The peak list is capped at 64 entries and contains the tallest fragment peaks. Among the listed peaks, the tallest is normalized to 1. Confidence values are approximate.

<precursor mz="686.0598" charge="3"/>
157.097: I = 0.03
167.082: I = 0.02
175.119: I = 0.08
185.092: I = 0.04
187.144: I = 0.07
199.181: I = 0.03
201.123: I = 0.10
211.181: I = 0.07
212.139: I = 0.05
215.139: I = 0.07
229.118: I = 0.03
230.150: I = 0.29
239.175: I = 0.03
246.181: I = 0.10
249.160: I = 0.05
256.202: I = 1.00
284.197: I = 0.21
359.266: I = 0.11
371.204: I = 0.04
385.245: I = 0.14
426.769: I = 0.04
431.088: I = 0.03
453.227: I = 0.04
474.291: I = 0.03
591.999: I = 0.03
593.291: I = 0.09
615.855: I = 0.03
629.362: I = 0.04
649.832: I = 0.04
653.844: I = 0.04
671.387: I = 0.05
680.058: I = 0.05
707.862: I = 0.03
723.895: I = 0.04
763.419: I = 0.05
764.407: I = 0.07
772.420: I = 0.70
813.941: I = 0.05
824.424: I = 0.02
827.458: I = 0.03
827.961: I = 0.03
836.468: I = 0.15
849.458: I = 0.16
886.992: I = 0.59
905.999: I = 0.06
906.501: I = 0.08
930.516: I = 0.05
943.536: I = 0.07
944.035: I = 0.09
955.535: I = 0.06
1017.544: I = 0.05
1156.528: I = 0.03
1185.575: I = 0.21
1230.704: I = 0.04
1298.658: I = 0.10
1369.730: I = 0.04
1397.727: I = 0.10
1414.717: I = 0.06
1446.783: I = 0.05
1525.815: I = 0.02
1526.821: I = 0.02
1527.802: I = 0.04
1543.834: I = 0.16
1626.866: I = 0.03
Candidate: (+57.02)-LITKPSEGTTLRVEDLVK
Confidence: 85%
Other possibilities: other (15%)
Modifications: carbamidomethylation on the N-terminus; Formula: C90H158N24O30; Calculated monoisotopic mass: 2055.1576 Da; Precursor mass error: +0.0 ppm; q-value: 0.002; Protein's organism: Homo sapiens
Identified fragments: 157.097 = internal-PS-CO; 167.082 = internal-PS-H2O; 185.092 = internal-PS; 187.144 = internal-IT-CO; 201.123 = internal-VE-CO; 212.139 = internal-TK-H2O; 215.139 = internal-IT; 229.118 = internal-VE; 230.150 = internal-TK; 246.181 = y2; 256.202 = a2; 284.197 = b2; 359.266 = y3; 385.245 = b3; 474.291 = y4; 615.855 = y11²⁺; 629.362 = y17³⁺; 680.058 = parent-H2O³⁺; 723.895 = y13²⁺; 763.419 = y14-H2O²⁺; 772.420 = y14²⁺; 827.458 = y15-H2O²⁺; 827.961 = y15-NH3²⁺; 836.468 = y15²⁺; 849.458 = b15²⁺; 886.992 = y16²⁺; 905.999 = b16²⁺; 906.501 = b16²⁺+i; 943.536 = y17²⁺; 944.035 = y17²⁺+i; 955.535 = b17²⁺; 1230.704 = y11; 1446.783 = y13; 1525.815 = y14-H2O; 1526.821 = y14-H2O+i; 1543.834 = y14

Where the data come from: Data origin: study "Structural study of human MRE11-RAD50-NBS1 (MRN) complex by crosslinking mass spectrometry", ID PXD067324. This one is from Homo sapiens. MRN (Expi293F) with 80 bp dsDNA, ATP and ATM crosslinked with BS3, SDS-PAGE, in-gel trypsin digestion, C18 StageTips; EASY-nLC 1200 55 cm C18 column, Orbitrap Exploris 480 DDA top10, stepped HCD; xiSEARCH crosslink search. Sample conditions: material: purified recombinant MRN complex with ATM and DNA; strain: Expi293F (expression host); treatment: BS3 crosslinking with 80 bp dsDNA, ATP and ATM; extract: in-gel trypsin digest. Protein cleavage by trypsin. The mass spectrometer was Orbitrap Exploris 480. Fragments with a clear isotope pattern were recalculated as singly charged ions.